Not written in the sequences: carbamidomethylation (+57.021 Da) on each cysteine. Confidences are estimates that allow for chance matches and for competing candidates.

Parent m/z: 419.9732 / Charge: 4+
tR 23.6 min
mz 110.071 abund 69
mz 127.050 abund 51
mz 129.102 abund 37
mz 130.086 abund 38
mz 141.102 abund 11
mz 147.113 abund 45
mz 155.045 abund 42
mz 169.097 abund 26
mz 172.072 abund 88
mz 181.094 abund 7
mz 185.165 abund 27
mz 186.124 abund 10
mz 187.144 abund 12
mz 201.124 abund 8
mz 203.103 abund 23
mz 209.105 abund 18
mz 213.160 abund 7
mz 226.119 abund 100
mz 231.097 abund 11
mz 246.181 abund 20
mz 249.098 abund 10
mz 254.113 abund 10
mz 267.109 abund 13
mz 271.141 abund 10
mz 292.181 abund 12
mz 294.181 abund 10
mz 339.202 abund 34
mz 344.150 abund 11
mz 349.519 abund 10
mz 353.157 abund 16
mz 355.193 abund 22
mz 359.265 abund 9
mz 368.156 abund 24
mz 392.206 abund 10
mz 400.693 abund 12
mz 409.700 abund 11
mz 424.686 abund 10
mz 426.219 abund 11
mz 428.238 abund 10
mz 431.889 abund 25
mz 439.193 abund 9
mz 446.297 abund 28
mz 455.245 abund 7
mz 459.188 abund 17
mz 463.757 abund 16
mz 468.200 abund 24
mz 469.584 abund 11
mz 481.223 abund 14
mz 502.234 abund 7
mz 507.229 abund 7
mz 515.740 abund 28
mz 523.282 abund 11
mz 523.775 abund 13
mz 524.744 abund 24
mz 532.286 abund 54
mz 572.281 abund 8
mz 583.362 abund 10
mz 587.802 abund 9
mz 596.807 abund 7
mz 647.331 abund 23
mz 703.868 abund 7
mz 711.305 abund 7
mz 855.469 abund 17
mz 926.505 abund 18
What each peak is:
| m/z | ion |
|---|---|
| 147.113 | y1+ |
| 246.181 | y2+ |
| 359.265 | y3+ |
| 446.297 | y4+ |
| 583.362 | y5+ |
| 292.181 | y5++ |
| 855.469 | y8+ |
| 428.238 | y8++ |
| 926.505 | y9+ |
| 463.757 | y9++ |
| 532.286 | y10++ |
| 355.193 | y10+++ |
| 596.807 | y11++ |
| 647.331 | y12++ |
| 431.889 | y12+++ |
| 703.868 | y13++ |
| 469.584 | y13+++ |
| 172.072 | b2+ |
| 271.141 | b3+ |
| 129.102 | y1-H2O+ |
| 130.086 | y1-NH3+ |
| 455.245 | y9-NH3++ |
| 523.282 | y10-H2O++ |
| 523.775 | y10-NH3++ |
| 587.802 | y11-H2O++ |
| 155.045 | b2-NH3+ |
| 254.113 | b3-NH3+ |
| 185.165 | VL-CO internal |
| 201.124 | SL internal |
| 203.103 | TE-CO internal |
| 209.105 | HA internal |
| 213.160 | VL internal |
| 231.097 | TE internal |
| 249.098 | EH-H2O internal |
| 267.109 | EH internal |
| 368.156 | TEH internal |
| 439.193 | TEHA internal |
| 110.071 | immonium H |
Best match: GNVLTEHASANHSLVK
Posterior probability: 99%
Modifications: none
Chemical formula: C71H117N23O24
Calculated monoisotopic mass: 1675.8642 Da
Precursor mass error: -0.3 ppm
Explained intensity: 63%
Cleavages seen: 12 of 15
Measured neutral mass: 1675.864 Da
Order taken from the database: G1-N2, S9-N11

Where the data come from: Sample conditions: run type: standard. Fragmentation | HCD. Origin: chemical peptide synthesis.